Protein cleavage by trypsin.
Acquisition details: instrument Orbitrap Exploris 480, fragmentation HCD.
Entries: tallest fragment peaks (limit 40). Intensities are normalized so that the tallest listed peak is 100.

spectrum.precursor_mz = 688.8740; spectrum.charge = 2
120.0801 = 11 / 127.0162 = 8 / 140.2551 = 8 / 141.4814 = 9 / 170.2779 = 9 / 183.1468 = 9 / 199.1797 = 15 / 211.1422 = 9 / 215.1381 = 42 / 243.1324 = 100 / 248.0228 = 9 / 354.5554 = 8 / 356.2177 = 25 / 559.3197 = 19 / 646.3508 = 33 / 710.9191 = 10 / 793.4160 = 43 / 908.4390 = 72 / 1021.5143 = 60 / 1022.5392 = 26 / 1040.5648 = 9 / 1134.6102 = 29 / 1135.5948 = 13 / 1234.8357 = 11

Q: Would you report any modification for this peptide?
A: No, none.

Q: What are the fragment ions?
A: {"120.0801": "imm(F)", "215.1381": "a2", "243.1324": "b2", "356.2177": "b3", "559.3197": "y5", "646.3508": "y6", "793.4160": "y7", "908.4390": "y8", "1021.5143": "y9", "1134.6102": "y10"}

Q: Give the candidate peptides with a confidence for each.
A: IEILDFSPTSVR (confidence 99%)

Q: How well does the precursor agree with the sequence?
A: -0.9 ppm, based on a calculated m/z of 688.8746.

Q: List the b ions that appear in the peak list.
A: b2 and b3.

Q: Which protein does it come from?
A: BTB and MATH domain-containing protein 40 (bath-40, Q9NF14), residues 269 to 280.